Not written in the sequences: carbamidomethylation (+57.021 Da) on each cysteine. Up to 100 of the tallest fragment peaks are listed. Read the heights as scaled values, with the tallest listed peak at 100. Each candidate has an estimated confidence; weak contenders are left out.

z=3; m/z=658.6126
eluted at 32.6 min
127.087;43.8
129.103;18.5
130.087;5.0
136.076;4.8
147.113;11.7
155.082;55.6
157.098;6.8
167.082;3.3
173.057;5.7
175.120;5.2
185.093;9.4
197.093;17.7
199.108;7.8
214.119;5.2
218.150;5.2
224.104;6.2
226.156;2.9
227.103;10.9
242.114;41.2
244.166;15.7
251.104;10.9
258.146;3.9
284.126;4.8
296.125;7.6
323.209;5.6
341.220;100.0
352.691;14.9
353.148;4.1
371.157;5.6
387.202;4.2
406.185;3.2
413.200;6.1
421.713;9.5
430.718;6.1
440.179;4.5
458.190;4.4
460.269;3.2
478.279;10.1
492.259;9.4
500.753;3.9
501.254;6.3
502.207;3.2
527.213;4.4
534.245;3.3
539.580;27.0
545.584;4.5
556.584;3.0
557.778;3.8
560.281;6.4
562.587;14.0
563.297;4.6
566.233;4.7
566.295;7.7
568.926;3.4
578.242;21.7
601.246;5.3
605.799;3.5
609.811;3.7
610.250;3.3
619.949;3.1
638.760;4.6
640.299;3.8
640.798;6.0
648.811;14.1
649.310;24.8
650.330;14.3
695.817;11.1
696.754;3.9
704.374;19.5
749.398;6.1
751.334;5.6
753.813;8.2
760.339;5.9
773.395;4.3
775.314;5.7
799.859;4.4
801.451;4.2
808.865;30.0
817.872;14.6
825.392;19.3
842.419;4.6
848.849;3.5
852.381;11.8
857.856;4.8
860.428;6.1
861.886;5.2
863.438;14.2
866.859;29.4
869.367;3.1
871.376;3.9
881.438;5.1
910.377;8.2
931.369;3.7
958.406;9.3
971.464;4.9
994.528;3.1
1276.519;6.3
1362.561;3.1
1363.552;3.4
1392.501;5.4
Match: GPSPEGSSSTESS[+79.9663]PEHPPK (confidence 99%)
Modified residues: phosphorylation on S13; Cleavages seen: 11 of 18; Protein: Serine/arginine repetitive matrix protein 2 (SRRM2, Q9UQ35); Residues: 1646-1664; Measured neutral mass: 1972.816 Da; Order taken from the database: G1-P2, P4-E5, G6-S7, S8-E11, P14-E15
Peak identities:
147.113,y1
244.166,y2
341.220,y3
478.279,y4
704.374,y6
352.691,y6^2
871.376,y7
958.406,y8
1362.561,y12
753.813,y14^2
866.859,y16^2
578.242,y16^3
910.377,y17^2
155.082,b2
242.114,b3
129.103,y1-H2O
130.087,y1-NH3
226.156,y2-H2O
323.209,y3-H2O
460.269,y4-H2O
773.395,y7-H3PO4
387.202,y7-H3PO4^2
860.428,y8-H3PO4
430.718,y8-H3PO4^2
817.872,y16-H3PO4^2
857.856,y16-H2O^2
224.104,b3-H2O
869.367,b10-H2O
127.087,a2
214.119,a3
157.098,int. PS-CO
167.082,int. PS-H2O
185.093,int. PS
199.108,int. PE-CO
227.103,int. PE
284.126,int. PEG
371.157,int. SPEG
458.190,int. PEGSS

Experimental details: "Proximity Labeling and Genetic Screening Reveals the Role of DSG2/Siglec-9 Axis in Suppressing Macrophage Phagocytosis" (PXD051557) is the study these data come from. Source species: Homo sapiens. Conditions of this sample: strain: A375 melanoma cell line; material: cells; extract: streptavidin enrichment of biotinylated proteins. Proteolytic enzyme: trypsin. The instrument in this experiment was Q Exactive; ions were fragmented by HCD.